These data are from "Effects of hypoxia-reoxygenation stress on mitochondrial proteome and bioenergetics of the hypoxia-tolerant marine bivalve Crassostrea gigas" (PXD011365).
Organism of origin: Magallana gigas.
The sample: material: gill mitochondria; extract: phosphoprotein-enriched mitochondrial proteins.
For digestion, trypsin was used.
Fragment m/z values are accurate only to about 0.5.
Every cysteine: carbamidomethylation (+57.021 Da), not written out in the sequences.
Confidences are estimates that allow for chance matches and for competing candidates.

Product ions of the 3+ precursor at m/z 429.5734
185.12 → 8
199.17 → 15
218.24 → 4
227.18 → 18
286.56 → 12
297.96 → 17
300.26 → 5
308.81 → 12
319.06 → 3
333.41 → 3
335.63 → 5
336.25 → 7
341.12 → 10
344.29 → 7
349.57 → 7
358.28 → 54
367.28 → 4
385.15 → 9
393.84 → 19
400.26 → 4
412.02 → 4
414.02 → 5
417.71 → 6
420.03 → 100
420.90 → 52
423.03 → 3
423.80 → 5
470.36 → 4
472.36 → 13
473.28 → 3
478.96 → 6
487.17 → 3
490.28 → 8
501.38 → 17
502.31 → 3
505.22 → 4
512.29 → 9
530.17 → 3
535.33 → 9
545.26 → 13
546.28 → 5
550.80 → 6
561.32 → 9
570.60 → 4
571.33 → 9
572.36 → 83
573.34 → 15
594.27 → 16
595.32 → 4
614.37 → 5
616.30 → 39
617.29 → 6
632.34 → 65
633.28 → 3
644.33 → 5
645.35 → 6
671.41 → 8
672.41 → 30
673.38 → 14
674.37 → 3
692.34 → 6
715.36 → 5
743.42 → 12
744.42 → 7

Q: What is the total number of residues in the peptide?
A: Residues: 12.

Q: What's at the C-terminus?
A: Lysine, symbol K.

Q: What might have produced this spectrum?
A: RSENEVAAVLAK (confidence 99%)

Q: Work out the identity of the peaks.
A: 218.24 [y2] | 501.38 [y5] | 572.36 [y6] | 671.41 [y7] | 336.25 [y7(2+)] | 487.17 [b4] | 616.30 [b5] | 308.81 [b5(2+)] | 715.36 [b6] | 358.28 [b6(2+)] | 393.84 [b7(2+)] | 478.96 [b9(2+)] | 535.33 [b10(2+)] | 227.18 [b2-NH3] | 502.31 [y5 M+1] | 573.34 [y6 M+1] | 617.29 [b5 M+1]

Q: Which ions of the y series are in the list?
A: y2, y5, y6 and y7.

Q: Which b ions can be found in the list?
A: b4, b5, b6, b7, b9 and b10.